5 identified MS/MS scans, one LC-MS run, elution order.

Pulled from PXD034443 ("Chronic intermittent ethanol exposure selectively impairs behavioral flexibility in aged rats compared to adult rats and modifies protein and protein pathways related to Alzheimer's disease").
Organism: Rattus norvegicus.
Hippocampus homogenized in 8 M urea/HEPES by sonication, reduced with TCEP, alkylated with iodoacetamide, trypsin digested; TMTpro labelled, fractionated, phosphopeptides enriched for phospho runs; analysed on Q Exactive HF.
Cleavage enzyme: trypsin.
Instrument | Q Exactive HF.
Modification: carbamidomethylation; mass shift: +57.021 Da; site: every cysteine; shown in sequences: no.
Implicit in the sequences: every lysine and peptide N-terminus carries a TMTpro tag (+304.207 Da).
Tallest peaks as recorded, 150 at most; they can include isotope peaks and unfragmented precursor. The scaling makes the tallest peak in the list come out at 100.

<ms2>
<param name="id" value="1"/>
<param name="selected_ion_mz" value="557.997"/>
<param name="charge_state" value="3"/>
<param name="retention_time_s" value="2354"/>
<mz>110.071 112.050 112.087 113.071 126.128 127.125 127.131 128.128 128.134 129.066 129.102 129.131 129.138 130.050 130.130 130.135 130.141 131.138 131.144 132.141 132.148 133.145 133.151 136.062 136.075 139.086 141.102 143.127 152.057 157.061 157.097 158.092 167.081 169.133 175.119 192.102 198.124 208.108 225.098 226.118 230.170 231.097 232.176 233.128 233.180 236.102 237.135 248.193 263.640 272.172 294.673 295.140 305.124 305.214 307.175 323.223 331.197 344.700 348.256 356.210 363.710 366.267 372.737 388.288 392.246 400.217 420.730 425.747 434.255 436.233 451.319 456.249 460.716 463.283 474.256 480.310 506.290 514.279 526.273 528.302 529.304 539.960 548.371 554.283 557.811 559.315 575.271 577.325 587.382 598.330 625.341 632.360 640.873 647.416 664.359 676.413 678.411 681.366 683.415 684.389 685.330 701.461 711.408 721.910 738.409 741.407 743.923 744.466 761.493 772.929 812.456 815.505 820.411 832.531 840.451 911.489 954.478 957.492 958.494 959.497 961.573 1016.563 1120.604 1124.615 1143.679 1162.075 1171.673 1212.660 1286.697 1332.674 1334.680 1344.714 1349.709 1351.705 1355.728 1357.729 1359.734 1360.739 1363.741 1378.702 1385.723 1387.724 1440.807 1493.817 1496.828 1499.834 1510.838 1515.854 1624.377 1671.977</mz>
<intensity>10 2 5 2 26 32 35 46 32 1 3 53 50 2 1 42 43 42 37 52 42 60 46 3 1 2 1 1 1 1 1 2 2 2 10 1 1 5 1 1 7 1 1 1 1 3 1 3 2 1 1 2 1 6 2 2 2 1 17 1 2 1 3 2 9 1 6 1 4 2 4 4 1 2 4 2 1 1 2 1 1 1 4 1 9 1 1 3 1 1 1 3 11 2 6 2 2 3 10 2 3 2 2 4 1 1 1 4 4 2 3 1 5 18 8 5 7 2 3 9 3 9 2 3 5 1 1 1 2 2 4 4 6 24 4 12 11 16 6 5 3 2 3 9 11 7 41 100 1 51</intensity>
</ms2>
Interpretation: SHS(-18.01)LEAPGKR - probable
Modified residues: dehydration on S3 | Cleavages seen: 7 of 9
Marked peaks:
| m/z | ion |
|---|---|
| 110.071 | imm H |
| 112.087 | imm R-NH3 |
| 126.128 | reporter |
| 127.125 | reporter |
| 127.131 | reporter |
| 128.128 | reporter |
| 128.134 | reporter |
| 129.131 | reporter |
| 129.138 | reporter |
| 130.130 | reporter |
| 130.135 | reporter |
| 130.141 | reporter |
| 131.138 | reporter |
| 131.144 | reporter |
| 132.141 | reporter |
| 132.148 | reporter |
| 133.145 | reporter |
| 133.151 | reporter |
| 158.092 | y(1)-NH3 |
| 175.119 | y(1) |
| 305.214 | whole tag |
| 356.210 | b(4)^2 |
| 372.737 | y(4)-NH3^2 |
| 392.246 | b(1) |
| 420.730 | b(5)^2 |
| 456.249 | b(6)^2 |
| 529.304 | b(2) |
| 598.330 | b(3) |
| 632.360 | y(9)-NH3^2 |
| 640.873 | y(9)^2 |
| 647.416 | y(3)-NH3 |
| 683.415 | a(4) |
| 711.408 | b(4) |
| 744.466 | y(4)-NH3 |
| 761.493 | y(4) |
| 812.456 | a(5) |
| 815.505 | y(5)-NH3 |
| 832.531 | y(5) |
| 840.451 | b(5) |
| 911.489 | b(6) |
| 961.573 | y(6) |
| 1143.679 | y(8) |
| 1671.977 | prec |

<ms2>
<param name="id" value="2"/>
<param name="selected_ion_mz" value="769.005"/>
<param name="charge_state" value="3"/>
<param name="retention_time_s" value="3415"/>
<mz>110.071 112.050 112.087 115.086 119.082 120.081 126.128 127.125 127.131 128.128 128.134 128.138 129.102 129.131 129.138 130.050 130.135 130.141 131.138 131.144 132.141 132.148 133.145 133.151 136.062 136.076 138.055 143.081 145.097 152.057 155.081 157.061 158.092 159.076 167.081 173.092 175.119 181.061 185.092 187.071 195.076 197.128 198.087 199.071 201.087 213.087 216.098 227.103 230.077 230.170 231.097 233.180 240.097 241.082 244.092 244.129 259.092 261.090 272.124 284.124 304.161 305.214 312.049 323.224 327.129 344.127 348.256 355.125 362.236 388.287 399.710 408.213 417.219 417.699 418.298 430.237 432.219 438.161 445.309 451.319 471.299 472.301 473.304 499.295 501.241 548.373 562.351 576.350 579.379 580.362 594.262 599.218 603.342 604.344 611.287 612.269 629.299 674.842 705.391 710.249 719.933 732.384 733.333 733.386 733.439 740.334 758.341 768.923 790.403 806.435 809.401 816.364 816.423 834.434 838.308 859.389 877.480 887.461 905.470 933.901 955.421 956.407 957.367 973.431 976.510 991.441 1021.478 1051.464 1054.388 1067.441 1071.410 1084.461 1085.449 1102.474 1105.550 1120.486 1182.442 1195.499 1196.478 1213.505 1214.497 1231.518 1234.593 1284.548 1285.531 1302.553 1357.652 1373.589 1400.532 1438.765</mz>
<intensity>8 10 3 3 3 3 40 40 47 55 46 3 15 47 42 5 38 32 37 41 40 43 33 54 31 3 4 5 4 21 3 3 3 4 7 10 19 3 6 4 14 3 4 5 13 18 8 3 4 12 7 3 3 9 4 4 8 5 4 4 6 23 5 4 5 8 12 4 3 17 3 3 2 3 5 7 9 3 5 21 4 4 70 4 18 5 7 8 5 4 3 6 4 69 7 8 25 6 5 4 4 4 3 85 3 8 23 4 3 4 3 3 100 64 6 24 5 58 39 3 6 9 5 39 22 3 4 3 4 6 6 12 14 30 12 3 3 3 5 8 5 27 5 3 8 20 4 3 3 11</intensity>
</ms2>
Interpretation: PAMETAAEENTEQS(+79.97)QER - secure
Modified residues: phosphorylation on S14 | Cleavages seen: 13 of 16
Marked peaks:
| m/z | ion |
|---|---|
| 112.087 | imm R-NH3 |
| 115.086 | internal AA-CO |
| 126.128 | reporter |
| 127.125 | reporter |
| 127.131 | reporter |
| 128.128 | reporter |
| 128.134 | reporter |
| 128.138 | reporter |
| 129.131 | reporter |
| 129.138 | reporter |
| 130.135 | reporter |
| 130.141 | reporter |
| 131.138 | reporter |
| 131.144 | reporter |
| 132.141 | reporter |
| 132.148 | reporter |
| 133.145 | reporter |
| 133.151 | reporter |
| 143.081 | internal AA |
| 145.097 | internal TA-CO |
| 155.081 | internal TA-H2O |
| 158.092 | y(1)-NH3 |
| 173.092 | internal TA |
| 175.119 | y(1) |
| 198.087 | internal NT-H2O |
| 201.087 | internal AE |
| 213.087 | internal ET-H2O |
| 216.098 | internal NT |
| 231.097 | internal ET |
| 241.082 | internal EE-H2O |
| 244.092 | internal EN |
| 244.129 | internal TAA |
| 259.092 | internal EE |
| 261.090 | internal ME |
| 272.124 | internal AAE |
| 304.161 | y(2) |
| 305.214 | whole tag |
| 432.219 | y(3) |
| 445.309 | a(2) |
| 473.304 | b(2) |
| 501.241 | y(4)-H3PO4 |
| 576.350 | a(3) |
| 599.218 | y(4) |
| 604.344 | b(3) |
| 629.299 | y(5)-H3PO4 |
| 705.391 | a(4) |
| 710.249 | y(5)-NH3 |
| 733.386 | b(4) |
| 758.341 | y(6)-H3PO4 |
| 806.435 | a(5) |
| 816.423 | b(5)-H2O |
| 834.434 | b(5) |
| 838.308 | y(6)-H2O |
| 859.389 | y(7)-H3PO4 |
| 877.480 | a(6) |
| 887.461 | b(6)-H2O |
| 905.470 | b(6) |
| 957.367 | y(7) |
| 973.431 | y(8)-H3PO4 |
| 976.510 | b(7) |
| 1054.388 | y(8)-NH3 |
| 1071.410 | y(8) |
| 1102.474 | y(9)-H3PO4 |
| 1105.550 | b(8) |
| 1182.442 | y(9)-H2O |
| 1231.518 | y(10)-H3PO4 |
| 1234.593 | b(9) |
| 1302.553 | y(11)-H3PO4 |
| 1373.589 | y(12)-H3PO4 |
| 1400.532 | y(11) |

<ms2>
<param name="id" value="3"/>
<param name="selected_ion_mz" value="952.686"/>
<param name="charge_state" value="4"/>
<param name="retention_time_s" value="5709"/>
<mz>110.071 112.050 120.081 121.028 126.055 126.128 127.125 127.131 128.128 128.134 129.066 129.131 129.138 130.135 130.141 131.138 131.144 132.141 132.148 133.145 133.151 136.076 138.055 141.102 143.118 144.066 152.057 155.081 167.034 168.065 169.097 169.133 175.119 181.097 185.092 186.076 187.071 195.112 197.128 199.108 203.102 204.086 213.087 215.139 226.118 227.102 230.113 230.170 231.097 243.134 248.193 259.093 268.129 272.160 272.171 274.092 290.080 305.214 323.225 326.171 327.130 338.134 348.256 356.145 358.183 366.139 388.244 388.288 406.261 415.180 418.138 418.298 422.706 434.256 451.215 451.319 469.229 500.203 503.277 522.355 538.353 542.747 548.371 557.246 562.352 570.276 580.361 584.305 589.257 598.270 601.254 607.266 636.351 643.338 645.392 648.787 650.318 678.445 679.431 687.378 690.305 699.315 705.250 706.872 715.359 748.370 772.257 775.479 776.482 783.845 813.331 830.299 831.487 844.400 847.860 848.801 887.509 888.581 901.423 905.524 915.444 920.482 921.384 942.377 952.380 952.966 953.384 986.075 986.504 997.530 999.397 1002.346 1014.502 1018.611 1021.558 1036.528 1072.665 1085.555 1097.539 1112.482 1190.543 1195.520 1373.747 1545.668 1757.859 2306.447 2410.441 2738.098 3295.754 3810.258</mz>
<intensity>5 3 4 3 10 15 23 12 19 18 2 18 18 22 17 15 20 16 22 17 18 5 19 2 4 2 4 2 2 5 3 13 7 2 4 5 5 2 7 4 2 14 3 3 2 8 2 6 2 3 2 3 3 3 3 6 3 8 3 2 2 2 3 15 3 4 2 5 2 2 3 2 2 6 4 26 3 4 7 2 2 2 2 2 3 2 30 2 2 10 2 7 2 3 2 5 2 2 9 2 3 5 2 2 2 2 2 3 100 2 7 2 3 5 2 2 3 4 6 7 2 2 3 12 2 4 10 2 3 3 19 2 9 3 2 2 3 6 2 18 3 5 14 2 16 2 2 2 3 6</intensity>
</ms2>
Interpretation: ES(+79.97)PDEGITTTEGEGECEQTPEELEPVEK - probable
Modified residues: phosphorylation on S2 | Cleavages seen: 13 of 27
Marked peaks:
| m/z | ion |
|---|---|
| 126.128 | reporter |
| 127.125 | reporter |
| 127.131 | reporter |
| 128.128 | reporter |
| 128.134 | reporter |
| 129.131 | reporter |
| 129.138 | reporter |
| 130.135 | reporter |
| 130.141 | reporter |
| 131.138 | reporter |
| 131.144 | reporter |
| 132.141 | reporter |
| 132.148 | reporter |
| 133.145 | reporter |
| 133.151 | reporter |
| 169.133 | internal PV-CO |
| 181.097 | internal TP-H2O |
| 185.092 | internal PD-CO |
| 187.071 | internal EG |
| 197.128 | internal PV |
| 199.108 | internal TP |
| 203.102 | internal TT |
| 213.087 | internal PD |
| 215.139 | internal IT |
| 227.102 | internal PE |
| 230.113 | internal QT |
| 231.097 | internal TE |
| 243.134 | internal EL |
| 259.093 | internal EE |
| 272.160 | internal GIT |
| 290.080 | internal EC |
| 305.214 | whole tag |
| 326.171 | internal EPV |
| 338.134 | internal PEE-H2O |
| 356.145 | internal PEE |
| 406.261 | a(1) |
| 415.180 | internal DEGI |
| 418.138 | internal CEQ |
| 434.256 | b(1) |
| 451.319 | y(1) |
| 469.229 | internal PEEL |
| 503.277 | b(2)-H3PO4 |
| 562.352 | y(2)-H2O |
| 580.361 | y(2) |
| 598.270 | internal PEELE |
| 601.254 | b(2) |
| 679.431 | y(3) |
| 687.378 | y(9)^2 |
| 715.359 | b(4)-H3PO4 |
| 776.482 | y(4) |
| 813.331 | b(4) |
| 844.400 | b(5)-H3PO4 |
| 887.509 | y(5)-H2O |
| 901.423 | b(6)-H3PO4 |
| 905.524 | y(5) |
| 942.377 | b(5) |
| 999.397 | b(6) |
| 1014.502 | b(7)-H3PO4 |
| 1018.611 | y(6) |
| 1112.482 | b(7) |
| 1195.520 | b(8)-H2O |
| 1373.747 | y(9) |

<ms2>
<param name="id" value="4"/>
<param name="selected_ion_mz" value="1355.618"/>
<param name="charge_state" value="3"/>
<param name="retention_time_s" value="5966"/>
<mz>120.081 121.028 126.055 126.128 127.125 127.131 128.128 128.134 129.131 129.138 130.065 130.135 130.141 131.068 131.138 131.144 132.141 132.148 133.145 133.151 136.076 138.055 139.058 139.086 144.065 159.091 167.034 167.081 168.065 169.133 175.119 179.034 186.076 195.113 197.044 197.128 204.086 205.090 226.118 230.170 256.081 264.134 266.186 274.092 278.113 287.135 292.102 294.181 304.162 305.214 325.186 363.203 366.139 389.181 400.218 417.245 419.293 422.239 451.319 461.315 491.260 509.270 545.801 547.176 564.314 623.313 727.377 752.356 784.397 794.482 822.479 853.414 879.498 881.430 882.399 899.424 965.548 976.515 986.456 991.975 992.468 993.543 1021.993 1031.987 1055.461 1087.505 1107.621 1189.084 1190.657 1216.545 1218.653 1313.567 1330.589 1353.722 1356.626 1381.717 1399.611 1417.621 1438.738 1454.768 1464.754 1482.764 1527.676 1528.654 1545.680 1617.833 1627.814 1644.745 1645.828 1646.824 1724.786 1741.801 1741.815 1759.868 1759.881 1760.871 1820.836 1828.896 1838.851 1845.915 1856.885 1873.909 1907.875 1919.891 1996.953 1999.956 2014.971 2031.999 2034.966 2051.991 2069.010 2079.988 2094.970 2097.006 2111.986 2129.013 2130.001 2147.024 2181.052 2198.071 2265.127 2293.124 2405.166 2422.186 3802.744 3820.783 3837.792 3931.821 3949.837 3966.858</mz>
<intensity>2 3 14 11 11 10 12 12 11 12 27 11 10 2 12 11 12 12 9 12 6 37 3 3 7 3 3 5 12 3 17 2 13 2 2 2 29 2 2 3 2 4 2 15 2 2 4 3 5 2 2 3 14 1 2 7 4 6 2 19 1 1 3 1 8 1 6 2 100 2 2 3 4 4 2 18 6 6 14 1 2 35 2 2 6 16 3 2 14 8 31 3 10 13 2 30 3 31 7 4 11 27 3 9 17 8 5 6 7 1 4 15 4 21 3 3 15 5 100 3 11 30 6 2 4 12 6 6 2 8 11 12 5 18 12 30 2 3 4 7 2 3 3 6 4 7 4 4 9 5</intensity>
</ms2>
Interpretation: RPYTGNPQYTYNNWSPPVQS(+79.97)NETSN(+0.98)GYFLER - probable
Modified residues: phosphorylation on S20 and deamidation on N25 | Cleavages seen: 23 of 30
Marked peaks:
| m/z | ion |
|---|---|
| 120.081 | imm F |
| 126.128 | reporter |
| 127.125 | reporter |
| 127.131 | reporter |
| 128.128 | reporter |
| 128.134 | reporter |
| 129.131 | reporter |
| 129.138 | reporter |
| 130.135 | reporter |
| 130.141 | reporter |
| 131.138 | reporter |
| 131.144 | reporter |
| 132.141 | reporter |
| 132.148 | reporter |
| 133.145 | reporter |
| 133.151 | reporter |
| 136.076 | imm Y |
| 159.091 | imm W |
| 169.133 | internal PV-CO |
| 175.119 | y(1) |
| 195.113 | internal PP |
| 197.128 | internal PV |
| 226.118 | internal PQ |
| 278.113 | internal YN |
| 287.135 | y(2)-NH3 |
| 294.181 | internal PPV |
| 304.162 | y(2) |
| 305.214 | whole tag |
| 325.186 | internal PVQ |
| 389.181 | internal PQY |
| 400.218 | y(3)-NH3 |
| 417.245 | y(3) |
| 422.239 | internal PPVQ |
| 461.315 | b(1) |
| 545.801 | b(7)^2 |
| 564.314 | y(4) |
| 727.377 | y(5) |
| 784.397 | y(6) |
| 794.482 | a(4) |
| 822.479 | b(4) |
| 879.498 | b(5) |
| 882.399 | y(7)-NH3 |
| 899.424 | y(7) |
| 965.548 | a(6) |
| 976.515 | b(6)-NH3 |
| 986.456 | y(8) |
| 993.543 | b(6) |
| 1021.993 | b(14)-NH3^2 |
| 1087.505 | y(9) |
| 1190.657 | a(8) |
| 1216.545 | y(10) |
| 1218.653 | b(8) |
| 1313.567 | y(11)-NH3 |
| 1330.589 | y(11) |
| 1353.722 | a(9) |
| 1381.717 | b(9) |
| 1399.611 | y(12)-H3PO4 |
| 1454.768 | a(10) |
| 1464.754 | b(10)-H2O |
| 1482.764 | b(10) |
| 1527.676 | y(13)-H3PO4 |
| 1617.833 | a(11) |
| 1627.814 | b(11)-H2O |
| 1645.828 | b(11) |
| 1646.824 | b(11) M+1 |
| 1759.868 | b(12) |
| 1760.871 | b(12) M+1 |
| 1820.836 | y(16)-H3PO4 |
| 1845.915 | a(13) |
| 1856.885 | b(13)-NH3 |
| 1873.909 | b(13) |
| 1907.875 | y(17)-H3PO4 |
| 2129.013 | b(15)-H2O |
| 2130.001 | b(15)-H2O M+1 |
| 2147.024 | b(15) |
| 2422.186 | b(18)-H2O |

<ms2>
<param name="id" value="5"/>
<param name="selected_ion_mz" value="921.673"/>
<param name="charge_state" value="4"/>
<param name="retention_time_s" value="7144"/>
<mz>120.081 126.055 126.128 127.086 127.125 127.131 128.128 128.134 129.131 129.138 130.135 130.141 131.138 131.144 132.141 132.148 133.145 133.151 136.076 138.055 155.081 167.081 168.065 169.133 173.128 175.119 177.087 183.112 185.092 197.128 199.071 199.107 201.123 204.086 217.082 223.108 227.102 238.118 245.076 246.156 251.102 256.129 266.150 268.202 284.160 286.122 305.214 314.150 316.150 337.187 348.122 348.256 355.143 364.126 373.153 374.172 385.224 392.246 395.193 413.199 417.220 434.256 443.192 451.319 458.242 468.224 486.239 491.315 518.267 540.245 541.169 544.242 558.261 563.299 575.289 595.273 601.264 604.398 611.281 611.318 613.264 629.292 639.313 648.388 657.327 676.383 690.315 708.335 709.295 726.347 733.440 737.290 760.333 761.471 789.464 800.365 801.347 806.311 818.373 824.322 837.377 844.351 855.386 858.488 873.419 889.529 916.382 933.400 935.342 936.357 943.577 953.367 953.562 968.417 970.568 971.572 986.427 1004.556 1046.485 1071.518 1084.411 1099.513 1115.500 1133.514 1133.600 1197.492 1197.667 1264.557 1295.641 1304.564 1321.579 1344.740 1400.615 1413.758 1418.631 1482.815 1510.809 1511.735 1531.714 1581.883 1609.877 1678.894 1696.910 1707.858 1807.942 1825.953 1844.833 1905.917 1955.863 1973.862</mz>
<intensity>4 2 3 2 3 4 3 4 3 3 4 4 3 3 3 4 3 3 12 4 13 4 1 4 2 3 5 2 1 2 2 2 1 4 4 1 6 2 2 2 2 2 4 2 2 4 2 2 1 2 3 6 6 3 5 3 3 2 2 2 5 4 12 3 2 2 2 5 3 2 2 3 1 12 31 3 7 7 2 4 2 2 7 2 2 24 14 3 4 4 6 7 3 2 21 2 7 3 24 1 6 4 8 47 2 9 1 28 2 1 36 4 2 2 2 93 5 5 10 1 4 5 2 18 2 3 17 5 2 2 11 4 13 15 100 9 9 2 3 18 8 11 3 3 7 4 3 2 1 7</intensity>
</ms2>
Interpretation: EELIS(+79.97)IPEFS(+79.97)PVSEMIPGMSLDQN(+0.98)GTGNAR - probable
Modified residues: phosphorylation on S5, phosphorylation on S10 and deamidation on N24 | Cleavages seen: 19 of 29
Marked peaks:
| m/z | ion |
|---|---|
| 120.081 | imm F |
| 126.128 | reporter |
| 127.086 | internal PG-CO |
| 127.125 | reporter |
| 127.131 | reporter |
| 128.128 | reporter |
| 128.134 | reporter |
| 129.131 | reporter |
| 129.138 | reporter |
| 130.135 | reporter |
| 130.141 | reporter |
| 131.138 | reporter |
| 131.144 | reporter |
| 132.141 | reporter |
| 132.148 | reporter |
| 133.145 | reporter |
| 133.151 | reporter |
| 155.081 | internal PG |
| 169.133 | internal PV-CO |
| 173.128 | internal SL-CO |
| 175.119 | y(1) |
| 183.112 | internal SL-H2O |
| 197.128 | internal PV |
| 199.071 | internal SE-H2O |
| 199.107 | internal PE-CO |
| 201.123 | internal SL |
| 217.082 | internal SE |
| 227.102 | internal PE |
| 246.156 | y(2) |
| 266.150 | internal PVS-H2O |
| 284.160 | internal PVS |
| 286.122 | internal PGM |
| 305.214 | whole tag |
| 316.150 | internal VSE |
| 348.122 | internal SEM |
| 364.126 | internal S(+79.97)PV |
| 373.153 | internal PGMS |
| 374.172 | internal PEF |
| 413.199 | internal PVSE |
| 417.220 | y(4) |
| 434.256 | b(1) |
| 486.239 | internal PGMSL |
| 518.267 | y(5) |
| 541.169 | internal PEFS(+79.97) |
| 544.242 | internal PVSEM |
| 558.261 | y(6)-NH3 |
| 563.299 | b(2) |
| 575.289 | y(6) |
| 601.264 | internal PGMSLD |
| 648.388 | a(3) |
| 657.327 | internal PVSEMI |
| 676.383 | b(3) |
| 690.315 | y(7) |
| 737.290 | internal PEFS(+79.97)PV |
| 761.471 | a(4) |
| 789.464 | b(4) |
| 800.365 | y(8)-H2O |
| 801.347 | y(8)-NH3 |
| 818.373 | y(8) |
| 858.488 | b(5)-H3PO4 |
| 916.382 | y(9)-NH3 |
| 933.400 | y(9) |
| 971.572 | b(6)-H3PO4 |
| 1046.485 | y(10) |
| 1115.500 | y(11)-H2O |
| 1133.514 | y(11) |
| 1197.667 | b(8)-H3PO4 |
| 1264.557 | y(12) |
| 1295.641 | b(8) |
| 1321.579 | y(13) |
| 1344.740 | b(9)-H3PO4 |
| 1400.615 | y(14)-H2O |
| 1418.631 | y(14) |
| 1511.735 | b(10)-H3PO4 |
| 1531.714 | y(15) |
| 1707.858 | b(12)-H3PO4 |